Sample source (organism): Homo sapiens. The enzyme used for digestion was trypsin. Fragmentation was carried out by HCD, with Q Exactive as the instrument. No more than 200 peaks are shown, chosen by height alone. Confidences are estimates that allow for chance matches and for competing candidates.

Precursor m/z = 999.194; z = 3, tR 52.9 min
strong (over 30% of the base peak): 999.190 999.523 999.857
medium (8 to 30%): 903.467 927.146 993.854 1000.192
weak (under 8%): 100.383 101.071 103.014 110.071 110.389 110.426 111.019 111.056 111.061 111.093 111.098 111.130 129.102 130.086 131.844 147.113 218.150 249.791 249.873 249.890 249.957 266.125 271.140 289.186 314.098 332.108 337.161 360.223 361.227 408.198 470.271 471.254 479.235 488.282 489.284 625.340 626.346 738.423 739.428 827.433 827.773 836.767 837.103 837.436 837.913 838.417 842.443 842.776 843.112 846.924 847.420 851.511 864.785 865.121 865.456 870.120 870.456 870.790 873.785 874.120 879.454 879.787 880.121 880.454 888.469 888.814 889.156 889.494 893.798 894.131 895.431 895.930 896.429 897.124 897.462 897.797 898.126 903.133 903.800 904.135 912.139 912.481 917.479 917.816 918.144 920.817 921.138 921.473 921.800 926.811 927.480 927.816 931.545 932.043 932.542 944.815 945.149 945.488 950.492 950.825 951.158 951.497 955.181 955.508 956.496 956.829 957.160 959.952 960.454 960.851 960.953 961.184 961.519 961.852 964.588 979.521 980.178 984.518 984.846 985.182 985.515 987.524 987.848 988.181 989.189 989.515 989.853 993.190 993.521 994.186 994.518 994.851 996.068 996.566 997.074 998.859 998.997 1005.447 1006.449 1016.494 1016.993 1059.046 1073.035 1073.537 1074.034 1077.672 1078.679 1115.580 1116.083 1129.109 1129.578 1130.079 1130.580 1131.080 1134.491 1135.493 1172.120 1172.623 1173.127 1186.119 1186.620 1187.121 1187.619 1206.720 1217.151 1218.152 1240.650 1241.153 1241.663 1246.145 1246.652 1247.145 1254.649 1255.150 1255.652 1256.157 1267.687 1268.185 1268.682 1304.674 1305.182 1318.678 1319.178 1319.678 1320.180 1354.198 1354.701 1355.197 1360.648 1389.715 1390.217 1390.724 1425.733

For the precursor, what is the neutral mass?
2994.560 Da, i.e. (m/z − 1.00728) × 3.

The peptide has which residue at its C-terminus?
Lysine (K)

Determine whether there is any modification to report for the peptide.
No, none to report.

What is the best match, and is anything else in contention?
#1 DSEITSTRDELLSARDEILLLHQAAAK | firm

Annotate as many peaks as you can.
101.071 = immonium Q; 110.071 = immonium H; 129.102 = y1-H2O; 130.086 = y1-NH3; 147.113 = y1; 218.150 = y2; 266.125 = int(HQ); 271.140 = int(QAA); 289.186 = y3; 314.098 = b3-H2O; 332.108 = b3; 337.161 = int(HQA); 360.223 = y4; 361.227 = y4 M+1; 408.198 = int(HQAA); 471.254 = y5-NH3; 488.282 = y5; 489.284 = y5 M+1; 625.340 = y6; 626.346 = y6 M+1; 738.423 = y7; 739.428 = y7 M+1; 837.913 = b15++; 838.417 = b15++ M+1; 851.511 = y8; 895.431 = b16++; 895.930 = b16++ M+1; 896.429 = b16++ M+2; 931.545 = y17++; 932.043 = y17++ M+1; 932.542 = y17++ M+2; 959.952 = b17++; 960.454 = b17++ M+1; 960.851 = y26+++; 960.953 = b17++ M+2; 961.184 = y26+++ M+1; 961.519 = y26+++ M+2; 961.852 = y26+++ M+3; 964.588 = y9; 993.190 = precursor-H2O+++; 993.521 = precursor-NH3+++; 993.854 = precursor-NH3+++ M+1; 994.186 = precursor-NH3+++ M+2; 994.518 = precursor-NH3+++ M+3; 996.068 = y18++; 996.566 = y18++ M+1; 997.074 = y18++ M+2; 999.190 = precursor+++; 999.523 = precursor+++ M+1; 999.857 = precursor+++ M+2; 1000.192 = precursor+++ M+3; 1005.447 = b9; 1006.449 = b9 M+1; 1016.494 = b18++; 1016.993 = b18++ M+1; 1073.035 = b19++; 1073.537 = b19++ M+1; 1074.034 = b19++ M+2; 1077.672 = y10; 1078.679 = y10 M+1; 1129.578 = b20++; 1130.079 = b20++ M+1; 1130.580 = b20++ M+2; 1131.080 = b20++ M+3; 1134.491 = b10; 1135.493 = b10 M+1; 1186.119 = b21++; 1186.620 = b21++ M+1; 1187.121 = b21++ M+2; 1187.619 = b21++ M+3; 1206.720 = y11; 1217.151 = y22-NH3++; 1246.145 = b22-NH3++; 1246.652 = b22-NH3++ M+1; 1247.145 = b22-NH3++ M+2; 1254.649 = b22++; 1255.150 = b22++ M+1; 1255.652 = b22++ M+2; 1256.157 = b22++ M+3; 1267.687 = y23-NH3++; 1268.185 = y23-NH3++ M+1; 1268.682 = y23-NH3++ M+2; 1318.678 = b23++; 1319.178 = b23++ M+1; 1319.678 = b23++ M+2; 1320.180 = b23++ M+3; 1354.198 = b24++; 1354.701 = b24++ M+1; 1355.197 = b24++ M+2; 1360.648 = b12; 1389.715 = b25++; 1390.217 = b25++ M+1; 1390.724 = b25++ M+2